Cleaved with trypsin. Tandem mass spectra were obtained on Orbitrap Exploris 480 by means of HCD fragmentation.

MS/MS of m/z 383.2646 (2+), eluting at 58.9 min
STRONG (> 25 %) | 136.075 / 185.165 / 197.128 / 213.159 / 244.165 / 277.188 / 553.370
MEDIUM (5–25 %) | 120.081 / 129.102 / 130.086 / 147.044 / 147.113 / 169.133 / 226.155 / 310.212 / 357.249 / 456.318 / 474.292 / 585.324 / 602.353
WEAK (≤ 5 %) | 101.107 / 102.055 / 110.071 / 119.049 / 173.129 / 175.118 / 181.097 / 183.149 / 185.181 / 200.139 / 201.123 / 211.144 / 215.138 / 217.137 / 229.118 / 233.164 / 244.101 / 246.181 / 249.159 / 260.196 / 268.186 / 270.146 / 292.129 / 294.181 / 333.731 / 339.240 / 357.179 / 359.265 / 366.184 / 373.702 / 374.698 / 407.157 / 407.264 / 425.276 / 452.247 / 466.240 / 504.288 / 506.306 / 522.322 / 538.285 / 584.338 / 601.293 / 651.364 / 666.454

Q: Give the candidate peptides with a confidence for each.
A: VLPVLPK
Posterior probability: 0.99

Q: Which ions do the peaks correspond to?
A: y1 (147.113), y2 (244.165), y3 (357.249), y4 (456.318), y5 (553.370), y5++ (277.188), y6 (666.454), y6++ (333.731), b2 (213.159), b3 (310.212), y1-H2O (129.102), y1-NH3 (130.086), y2-H2O (226.155), y3-H2O (339.240), a2 (185.165), internal PV-CO (169.133), internal LP-CO (183.149), internal PV (197.128), internal LP (211.144), internal PVLP (407.264), imm. K (101.107)

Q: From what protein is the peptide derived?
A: Chorismate mutase/prephenate dehydratase (TyrA) (BT_3933, Q8A0T8, Bacteroides thetaiotaomicron), residues 74 to 80; it is shared, with other genes numbering 3.

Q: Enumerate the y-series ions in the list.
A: y1, y2, y3, y4, y5 and y6.